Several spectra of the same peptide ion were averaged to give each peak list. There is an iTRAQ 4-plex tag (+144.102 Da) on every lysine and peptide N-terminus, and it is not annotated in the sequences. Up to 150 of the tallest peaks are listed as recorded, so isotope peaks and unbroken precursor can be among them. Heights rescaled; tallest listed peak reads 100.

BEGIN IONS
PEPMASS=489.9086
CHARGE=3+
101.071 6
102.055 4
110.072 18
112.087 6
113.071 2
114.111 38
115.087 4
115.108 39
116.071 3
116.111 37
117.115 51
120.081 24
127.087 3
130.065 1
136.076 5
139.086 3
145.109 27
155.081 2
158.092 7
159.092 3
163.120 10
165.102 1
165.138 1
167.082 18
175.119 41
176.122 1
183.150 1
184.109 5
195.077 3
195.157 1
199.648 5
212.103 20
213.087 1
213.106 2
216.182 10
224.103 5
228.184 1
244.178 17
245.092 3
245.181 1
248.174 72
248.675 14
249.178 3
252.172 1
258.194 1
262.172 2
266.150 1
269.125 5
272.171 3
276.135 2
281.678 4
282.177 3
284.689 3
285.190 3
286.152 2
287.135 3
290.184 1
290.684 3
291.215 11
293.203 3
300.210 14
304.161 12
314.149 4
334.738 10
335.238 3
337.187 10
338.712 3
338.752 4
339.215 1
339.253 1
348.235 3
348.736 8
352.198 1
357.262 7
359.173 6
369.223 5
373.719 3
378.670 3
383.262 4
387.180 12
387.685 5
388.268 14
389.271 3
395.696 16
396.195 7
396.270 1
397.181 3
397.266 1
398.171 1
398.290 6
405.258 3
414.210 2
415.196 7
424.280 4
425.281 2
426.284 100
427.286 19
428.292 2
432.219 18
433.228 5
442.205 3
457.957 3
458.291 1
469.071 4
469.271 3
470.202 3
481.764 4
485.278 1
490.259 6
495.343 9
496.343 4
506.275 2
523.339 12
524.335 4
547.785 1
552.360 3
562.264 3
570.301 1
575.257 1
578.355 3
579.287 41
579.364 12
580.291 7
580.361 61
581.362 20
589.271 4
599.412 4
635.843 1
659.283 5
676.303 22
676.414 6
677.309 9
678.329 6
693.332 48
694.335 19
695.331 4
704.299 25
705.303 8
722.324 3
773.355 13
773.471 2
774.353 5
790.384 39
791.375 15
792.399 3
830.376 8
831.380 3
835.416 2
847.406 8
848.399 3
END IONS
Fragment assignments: 175.119 is y1, 304.161 is y2, 432.219 is y3, 579.287 is y4, 693.332 is y5, 790.384 is y6, 395.696 is y6²⁺, 847.406 is y7, 244.178 is b1, 357.262 is b2, 678.329 is b5, 158.092 is y1-NH3, 286.152 is y2-H2O, 287.135 is y2-NH3, 414.210 is y3-H2O, 415.196 is y3-NH3, 562.264 is y4-NH3, 676.303 is y5-NH3, 773.355 is y6-NH3, 387.180 is y6-NH3²⁺, 830.376 is y7-NH3, 426.284 is b3-H3PO4, 523.339 is b4-H3PO4, 580.361 is b5-H3PO4, 216.182 is a1, 127.087 is internal-PG-CO, 155.081 is internal-PG, 184.109 is internal-PN-CO, 212.103 is internal-PN, 269.125 is internal-GPN, 276.135 is internal-FQ, 359.173 is internal-PNF, 101.071 is Imm-Q, 102.055 is Imm-E, 112.087 is Imm-R-NH3, 120.081 is Imm-F, 145.109 is intact tag, 114.111 is tag reporter, 115.108 is tag reporter, 116.111 is tag reporter, 117.115 is tag reporter, 176.122 is y1 isotope, 213.106 is internal-PN isotope, 245.181 is b1 isotope, 387.685 is y6-NH3²⁺ isotope, 396.195 is y6²⁺ isotope, 427.286 is b3-H3PO4 isotope, 428.292 is b3-H3PO4 2nd isotope, 433.228 is y3 isotope, 524.335 is b4-H3PO4 isotope, 580.291 is y4 isotope, 581.362 is b5-H3PO4 isotope, 677.309 is y5-NH3 isotope, 694.335 is y5 isotope, 695.331 is y5 2nd isotope, 774.353 is y6-NH3 isotope, 791.375 is y6 isotope, 831.380 is y7-NH3 isotope, 848.399 is y7 isotope
Call: VIS[+79.9663]PGPNFQER [very high, 99%]
Modified residues: phosphorylation on S3
Intensity explained: 66%
Backbone bonds with an ion: 9 of 10

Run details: Sampled organism(s): Mus musculus. Fragmentation was carried out by HCD.